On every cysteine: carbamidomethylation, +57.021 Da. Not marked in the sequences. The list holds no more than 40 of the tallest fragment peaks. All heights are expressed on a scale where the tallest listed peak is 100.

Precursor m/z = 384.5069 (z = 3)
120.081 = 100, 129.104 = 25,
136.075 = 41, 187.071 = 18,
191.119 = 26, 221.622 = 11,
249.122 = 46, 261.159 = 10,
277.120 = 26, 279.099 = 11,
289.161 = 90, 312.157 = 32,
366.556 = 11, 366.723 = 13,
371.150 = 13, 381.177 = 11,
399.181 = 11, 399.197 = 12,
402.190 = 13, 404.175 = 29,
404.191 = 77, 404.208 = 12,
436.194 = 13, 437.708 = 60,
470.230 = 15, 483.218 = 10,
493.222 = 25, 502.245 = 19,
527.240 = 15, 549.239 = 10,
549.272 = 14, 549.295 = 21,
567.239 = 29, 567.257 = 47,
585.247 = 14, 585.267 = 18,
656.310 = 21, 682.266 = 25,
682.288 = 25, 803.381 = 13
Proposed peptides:
- GESPVDYDGGR: secure
Modified residues: none
Elemental formula: C47H70N14O20
Intensity explained: 41%
Bond coverage: 6 of 10
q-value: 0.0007
Protein: Protein disulfide-isomerase A6 (PDIA6, Q15084)
Taxon: Homo sapiens
Interpreted peaks:
y3: 289.161
y4: 404.191
y5: 567.257
y6: 682.288
y9^2: 483.218
b2: 187.071
b4: 371.150
b5: 470.230
b6: 585.247
y5-H2O: 549.239
b6-H2O: 567.239
int PVD: 312.157
Imm-Y: 136.075

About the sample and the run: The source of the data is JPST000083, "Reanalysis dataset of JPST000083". Source species: Homo sapiens. Experimental condition: strain: 414C2 induced pluripotent stem cell line; material: cells. Digest: trypsin. Tandem mass spectra were obtained on TripleTOF 5600.